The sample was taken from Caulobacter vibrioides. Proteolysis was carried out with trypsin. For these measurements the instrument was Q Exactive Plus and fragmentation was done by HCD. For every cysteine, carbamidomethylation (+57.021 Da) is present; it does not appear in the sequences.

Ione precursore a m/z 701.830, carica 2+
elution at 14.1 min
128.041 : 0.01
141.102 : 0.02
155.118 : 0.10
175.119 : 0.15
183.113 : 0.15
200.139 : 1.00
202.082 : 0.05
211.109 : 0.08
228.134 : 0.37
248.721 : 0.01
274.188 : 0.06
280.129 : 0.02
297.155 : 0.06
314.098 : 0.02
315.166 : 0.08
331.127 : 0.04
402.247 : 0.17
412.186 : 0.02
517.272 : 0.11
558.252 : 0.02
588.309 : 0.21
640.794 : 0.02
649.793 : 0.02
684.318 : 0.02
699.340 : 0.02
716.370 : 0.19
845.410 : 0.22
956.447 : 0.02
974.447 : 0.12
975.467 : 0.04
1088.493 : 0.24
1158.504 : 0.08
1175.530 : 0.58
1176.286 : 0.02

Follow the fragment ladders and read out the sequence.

Precursor m/z 701.830 at 2+ works out to 1401.645 Da neutral mass.

From the C-terminus, the y series, with water plus one proton (19.018) as its origin:
y1 175.119: +156.101 = R
y2 274.188: +99.069 = V
y3 402.247: +128.059 = Q
y4 517.272: +115.025 = D
y5 588.309: +71.037 = A
y6 716.370: +128.061 = Q
y7 845.410: +129.040 = E
y8 974.447: +129.037 = E
y9 1088.493: +114.046 = N
y10 1175.530: +87.037 = S
The last y ion falls 227.12 short of MH+, which corresponds to possibly A + R, or L/I + N, or Q + V

The b series is read from the N-terminus and starts from a proton (1.007):
b2 228.134: +227.127 = possibly A + R, or L/I + N, or Q + V
b3 315.166: +87.032 = S
b5 558.252: +243.086 = possibly D + Q, or E + N, or G + W

That gives <227.127>SNEEQADQVR; these steps do not settle the rest.

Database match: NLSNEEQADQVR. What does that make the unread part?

227.127: NL, 227.127 by calculation
Total: 1401.648 Da calculated, 1401.645 Da from the precursor.

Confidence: very strong
Annotation: a2 at 200.139, y10 at 1175.530, b2 at 228.134, y9 at 1088.493, y7 at 845.410, y5 at 588.309, y6 at 716.370, y3 at 402.247, y1 at 175.119, y8 at 974.447, y4 at 517.272, b2-17 at 211.109, y10-17 at 1158.504, b3 at 315.166, y2 at 274.188, b3-18 at 297.155, internal-SN at 202.082, internal-SNE at 331.127, b5 at 558.252, b4-17 at 412.186, y8-18 at 956.447, y6-17 at 699.340